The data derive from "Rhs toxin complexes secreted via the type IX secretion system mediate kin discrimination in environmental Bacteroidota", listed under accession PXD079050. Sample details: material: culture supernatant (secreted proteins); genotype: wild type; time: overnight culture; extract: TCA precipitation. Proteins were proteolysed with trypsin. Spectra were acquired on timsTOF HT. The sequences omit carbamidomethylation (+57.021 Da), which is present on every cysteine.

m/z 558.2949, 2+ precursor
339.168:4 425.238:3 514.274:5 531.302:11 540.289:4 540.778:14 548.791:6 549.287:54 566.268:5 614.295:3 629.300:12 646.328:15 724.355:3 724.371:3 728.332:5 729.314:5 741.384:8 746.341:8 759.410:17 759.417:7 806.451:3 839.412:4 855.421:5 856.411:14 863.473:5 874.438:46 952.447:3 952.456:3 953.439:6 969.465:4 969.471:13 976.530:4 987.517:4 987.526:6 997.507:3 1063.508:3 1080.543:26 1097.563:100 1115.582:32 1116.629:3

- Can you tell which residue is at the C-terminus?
  Lysine, symbol K.

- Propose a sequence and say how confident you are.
  QIDIDRNNK (prob. 99%)

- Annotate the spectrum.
  531.302 (y(4)), 646.328 (y(5)), 759.410 (y(6)), 874.438 (y(7)), 987.526 (y(8)), 741.384 (b(6)), 855.421 (b(7)), 969.471 (b(8)), 514.274 (y(4)-17), 629.300 (y(5)-17), 856.411 (y(7)-18), 339.168 (b(3)-18), 724.355 (b(6)-17), 952.447 (b(8)-17), 549.287 (precursor-18^2), 1115.582 (precursor)

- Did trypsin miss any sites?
  1 altogether: after R6.

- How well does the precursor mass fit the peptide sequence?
  Calculated m/z: 558.2938; error: +1.9 ppm.

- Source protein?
  T9SS C-terminal target domain-containing protein (D1632_01350, A0A3M7LEQ2), residues 278 to 286.